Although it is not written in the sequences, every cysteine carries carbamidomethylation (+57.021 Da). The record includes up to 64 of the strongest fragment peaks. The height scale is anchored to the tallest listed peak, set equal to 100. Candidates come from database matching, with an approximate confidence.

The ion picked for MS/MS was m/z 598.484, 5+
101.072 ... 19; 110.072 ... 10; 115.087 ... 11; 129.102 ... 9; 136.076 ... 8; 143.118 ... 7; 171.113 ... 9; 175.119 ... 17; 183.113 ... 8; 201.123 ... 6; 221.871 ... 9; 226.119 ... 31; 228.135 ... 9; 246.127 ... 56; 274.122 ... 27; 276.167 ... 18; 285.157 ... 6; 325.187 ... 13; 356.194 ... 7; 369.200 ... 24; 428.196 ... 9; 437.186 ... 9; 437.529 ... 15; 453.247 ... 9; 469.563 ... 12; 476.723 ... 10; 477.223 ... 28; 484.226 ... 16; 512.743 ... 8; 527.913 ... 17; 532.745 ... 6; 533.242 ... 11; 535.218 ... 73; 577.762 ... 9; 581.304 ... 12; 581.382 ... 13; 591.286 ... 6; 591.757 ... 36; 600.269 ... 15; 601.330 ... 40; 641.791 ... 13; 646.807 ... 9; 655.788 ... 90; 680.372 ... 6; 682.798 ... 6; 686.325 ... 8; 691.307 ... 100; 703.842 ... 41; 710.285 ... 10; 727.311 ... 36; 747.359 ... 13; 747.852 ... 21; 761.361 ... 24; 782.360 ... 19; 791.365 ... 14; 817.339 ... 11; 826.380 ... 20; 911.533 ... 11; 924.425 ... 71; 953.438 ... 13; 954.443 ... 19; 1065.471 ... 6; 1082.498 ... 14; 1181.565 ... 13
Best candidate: RHCAYEHDIQALSPQVQQVQDDGHR via the M+1 peak (high)
Taxon: Homo sapiens | Observed mass: 2987.384 Da (M+1 peak) | Order not fixed by the main ion series: R1-E6, H7-D8, P14-Q15, Q20-D21, G23-H24
Peak labels: [(101.072, "immonium Q"), (110.072, "immonium H"), (136.076, "immonium Y"), (175.119, "y1"), (183.113, "internal LS-H2O"), (201.123, "internal LS"), (226.119, "internal PQ"), (228.135, "internal QV"), (325.187, "internal PQV"), (356.194, "internal QVQ"), (369.200, "y3"), (437.529, "b10^3"), (453.247, "internal PQVQ"), (469.563, "y12^3"), (484.226, "y4"), (527.913, "b13^3"), (532.745, "y9-H2O^2"), (533.242, "y9-NH3^2"), (535.218, "b8^2"), (581.304, "internal PQVQQ"), (591.286, "y10^2"), (591.757, "b9^2"), (646.807, "y11-NH3^2"), (655.788, "b10^2"), (680.372, "internal PQVQQV"), (682.798, "b11-NH3^2"), (691.307, "b11^2"), (703.842, "y12^2"), (710.285, "y6-NH3"), (727.311, "y6"), (747.359, "y13^2"), (747.852, "b12^2"), (782.360, "b13-H2O^2"), (791.365, "b13^2"), (817.339, "b6"), (826.380, "y7"), (954.443, "y8"), (1065.471, "y9-NH3"), (1082.498, "y9"), (1181.565, "y10")]

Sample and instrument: The sample was prepared from Homo sapiens. Conditions of this sample: material: kidney tissue; method: LC-MS/MS, Q Exactive HF. The proteins had been digested by trypsin. Fragmentation used: HCD.